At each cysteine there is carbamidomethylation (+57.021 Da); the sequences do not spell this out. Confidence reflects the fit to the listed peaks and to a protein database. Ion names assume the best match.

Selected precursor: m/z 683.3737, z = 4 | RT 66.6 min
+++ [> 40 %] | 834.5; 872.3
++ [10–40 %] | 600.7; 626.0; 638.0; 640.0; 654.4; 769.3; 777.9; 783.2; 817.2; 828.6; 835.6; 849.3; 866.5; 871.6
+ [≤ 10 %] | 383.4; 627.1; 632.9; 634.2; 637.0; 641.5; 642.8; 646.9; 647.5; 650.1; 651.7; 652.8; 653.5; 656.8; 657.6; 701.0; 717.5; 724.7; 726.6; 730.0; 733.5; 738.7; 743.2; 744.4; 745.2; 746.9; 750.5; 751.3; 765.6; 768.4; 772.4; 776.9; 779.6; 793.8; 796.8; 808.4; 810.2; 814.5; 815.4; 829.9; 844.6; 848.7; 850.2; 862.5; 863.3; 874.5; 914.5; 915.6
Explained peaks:
y7 772.4
y14 2+ 817.2
y15 2+ +V 866.5
y17 3+ +GK 640.0
b8 814.5
b9 +G 871.6
b12 2+ +KVT 600.7
b23 3+ 834.5
b8 M+1 815.4
Rank 1: DATIVAKDGKVTTYKPNRVPSEEIV
Confidence: 98%
Chemical formula: C120H200N32O40
Calculated monoisotopic mass: 2729.4600 Da
Mass error: +2.1 ppm
Share of listed intensity explained: 28%
Backbone bonds with an ion: 7 of 24
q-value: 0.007
Neutral mass: 2729.466 Da
Residues whose order the peaks leave open: D1-D8, T13-R18, V19-E23, I24-V25

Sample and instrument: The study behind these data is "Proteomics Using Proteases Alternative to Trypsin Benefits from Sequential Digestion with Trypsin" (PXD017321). Organism(s): Schizosaccharomyces pombe OY26. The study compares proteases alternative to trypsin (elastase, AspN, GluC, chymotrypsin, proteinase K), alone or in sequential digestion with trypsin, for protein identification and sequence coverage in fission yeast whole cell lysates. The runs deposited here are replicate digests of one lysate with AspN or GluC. Sample conditions: strain: oy26; material: whole cell lysate; extract: in-gel digest with AspN. Protease used: Asp-N. Mass spectrometer LTQ Orbitrap Elite, fragmentation CID. Fragment masses are of low resolution, good to about 0.5 m/z.